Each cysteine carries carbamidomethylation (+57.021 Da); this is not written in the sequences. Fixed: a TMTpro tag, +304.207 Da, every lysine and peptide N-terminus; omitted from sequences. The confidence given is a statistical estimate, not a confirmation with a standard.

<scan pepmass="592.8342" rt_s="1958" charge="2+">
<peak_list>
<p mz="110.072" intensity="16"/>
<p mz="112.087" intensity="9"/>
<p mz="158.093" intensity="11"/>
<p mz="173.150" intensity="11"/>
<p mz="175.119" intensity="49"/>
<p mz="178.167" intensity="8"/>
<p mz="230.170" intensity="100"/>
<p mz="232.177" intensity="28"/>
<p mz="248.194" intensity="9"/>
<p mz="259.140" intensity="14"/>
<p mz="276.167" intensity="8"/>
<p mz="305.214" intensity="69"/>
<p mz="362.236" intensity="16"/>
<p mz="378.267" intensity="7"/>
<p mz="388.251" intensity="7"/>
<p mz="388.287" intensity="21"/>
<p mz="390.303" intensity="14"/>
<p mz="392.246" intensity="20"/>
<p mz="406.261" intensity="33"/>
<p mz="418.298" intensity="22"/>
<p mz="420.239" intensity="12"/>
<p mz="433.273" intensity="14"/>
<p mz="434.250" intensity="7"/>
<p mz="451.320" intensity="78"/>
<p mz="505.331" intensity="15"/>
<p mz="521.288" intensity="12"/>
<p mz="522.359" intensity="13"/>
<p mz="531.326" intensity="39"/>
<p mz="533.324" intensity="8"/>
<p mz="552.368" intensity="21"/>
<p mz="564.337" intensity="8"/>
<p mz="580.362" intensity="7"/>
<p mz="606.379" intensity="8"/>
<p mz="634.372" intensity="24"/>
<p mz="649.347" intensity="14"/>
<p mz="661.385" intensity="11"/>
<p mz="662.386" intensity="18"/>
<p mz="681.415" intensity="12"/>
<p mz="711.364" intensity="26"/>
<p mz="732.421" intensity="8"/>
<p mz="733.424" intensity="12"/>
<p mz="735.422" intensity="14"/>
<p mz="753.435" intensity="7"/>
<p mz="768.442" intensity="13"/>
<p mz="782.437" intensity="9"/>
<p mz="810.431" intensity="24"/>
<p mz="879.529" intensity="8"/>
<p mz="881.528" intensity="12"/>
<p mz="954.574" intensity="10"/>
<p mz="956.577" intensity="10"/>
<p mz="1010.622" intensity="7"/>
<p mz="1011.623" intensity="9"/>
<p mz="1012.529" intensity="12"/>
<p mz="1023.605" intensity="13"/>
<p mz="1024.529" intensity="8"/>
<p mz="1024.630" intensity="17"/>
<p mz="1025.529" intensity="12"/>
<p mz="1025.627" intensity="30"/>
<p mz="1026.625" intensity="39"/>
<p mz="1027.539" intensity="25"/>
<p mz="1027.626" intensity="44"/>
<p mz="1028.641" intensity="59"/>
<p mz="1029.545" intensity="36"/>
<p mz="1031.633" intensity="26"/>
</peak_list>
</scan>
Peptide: GYEGVVTR (prob. 90%)
Modifications: only the fixed ones | Elemental formula: C46[13C]7H86N12[15N]2O16 | Theoretical neutral mass: 1183.6522 Da | Error: +1.4 ppm | Intensity explained: 21% | Precursor neutral mass: 1183.654 Da | Residues whose order the peaks leave open: Y2-E3
Marked peaks: 305.214 -> cleaved tag | 175.119 -> y1 | 531.326 -> y5 | 711.364 -> b4 | 810.431 -> b5 | 362.236 -> b1 | 259.140 -> y2-NH3 | 158.093 -> y1-NH3 | 782.437 -> a5 | 112.087 -> imm. R-NH3 | 276.167 -> y2

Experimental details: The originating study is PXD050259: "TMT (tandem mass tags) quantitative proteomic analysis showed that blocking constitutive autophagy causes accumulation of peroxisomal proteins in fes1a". Material from Arabidopsis thaliana was analysed. Conditions of this sample: material: seedlings; medium: MS solid medium. Protein cleavage by trypsin. For these measurements the instrument was Q Exactive HF and fragmentation was done by HCD.